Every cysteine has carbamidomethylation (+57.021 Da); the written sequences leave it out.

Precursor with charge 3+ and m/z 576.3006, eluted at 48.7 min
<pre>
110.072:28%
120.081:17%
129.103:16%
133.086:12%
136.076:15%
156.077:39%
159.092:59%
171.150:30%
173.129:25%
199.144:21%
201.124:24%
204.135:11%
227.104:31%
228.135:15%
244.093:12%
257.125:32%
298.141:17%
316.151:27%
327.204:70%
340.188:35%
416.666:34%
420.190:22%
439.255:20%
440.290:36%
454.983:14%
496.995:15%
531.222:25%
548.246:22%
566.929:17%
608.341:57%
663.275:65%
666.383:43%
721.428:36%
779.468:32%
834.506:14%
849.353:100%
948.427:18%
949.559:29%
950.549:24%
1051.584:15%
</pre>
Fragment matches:
156.08  y1 +H
257.13  y2 +T
420.19  y3 +Y
548.25  y4 +Q
663.28  y5 +D
849.35  y6 +W
948.43  y7 +V
199.14  b2 +VV
327.20  b3 +Q
440.29  b4 +L
666.38  b6 +PE
779.47  b7 +I
531.22  y4-NH3
416.67  y6-NH3^2
171.15  a2
227.10  int PE
228.14  int VQ
244.09  int DQ
340.19  int LPE
439.26  int PEIV
110.07  H immonium
136.08  Y immonium
159.09  W immonium
Top hit: VVQLPEIVWDQYTH [0.99]
PTMs: none; Formula: C81H119N19O23; Precursor mass error: +4.3 ppm; Intensity explained: 68%; Backbone bonds with an ion: 11 of 13; Source protein: ZZ-type zinc finger-containing protein 3 (ZZZ3, Q8IYH5); Protein positions: 559-572; Order taken from the database: P5-E6

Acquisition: Organism: Homo sapiens. Ion dissociation was performed by HCD.